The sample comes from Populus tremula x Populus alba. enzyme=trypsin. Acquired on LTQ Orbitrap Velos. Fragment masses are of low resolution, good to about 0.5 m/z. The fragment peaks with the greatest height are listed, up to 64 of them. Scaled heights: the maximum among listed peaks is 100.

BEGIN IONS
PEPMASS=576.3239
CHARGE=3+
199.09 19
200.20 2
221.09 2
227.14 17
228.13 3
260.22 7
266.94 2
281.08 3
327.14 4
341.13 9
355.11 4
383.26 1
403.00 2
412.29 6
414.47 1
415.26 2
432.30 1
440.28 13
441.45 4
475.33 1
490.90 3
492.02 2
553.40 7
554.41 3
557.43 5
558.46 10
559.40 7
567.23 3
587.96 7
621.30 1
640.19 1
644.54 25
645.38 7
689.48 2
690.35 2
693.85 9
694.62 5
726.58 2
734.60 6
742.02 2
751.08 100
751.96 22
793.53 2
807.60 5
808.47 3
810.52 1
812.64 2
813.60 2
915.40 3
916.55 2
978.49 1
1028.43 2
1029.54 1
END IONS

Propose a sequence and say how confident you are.
- IINVIGEAIDEKGDLK, probability 99%

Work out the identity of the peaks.
y2+ 260.22, y11++ 587.96, y12++ 644.54, y13++ 693.85, y14++ 751.08, y15++ 807.60, b2+ 227.14, b3+ 341.13, b4+ 440.28, b5+ 553.40, b14++ 734.60, a2+ 199.09, a4+ 412.29, b4+ 13C 441.45, b5+ 13C 554.41

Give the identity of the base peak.
m/z 751.08: y14++, the last 14 residues (NVIGEAIDEKGDLK), charge 2+.

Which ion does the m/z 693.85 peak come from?
Peak at m/z 693.85, assigned y13++: the last 13 residues (VIGEAIDEKGDLK), charge 2+.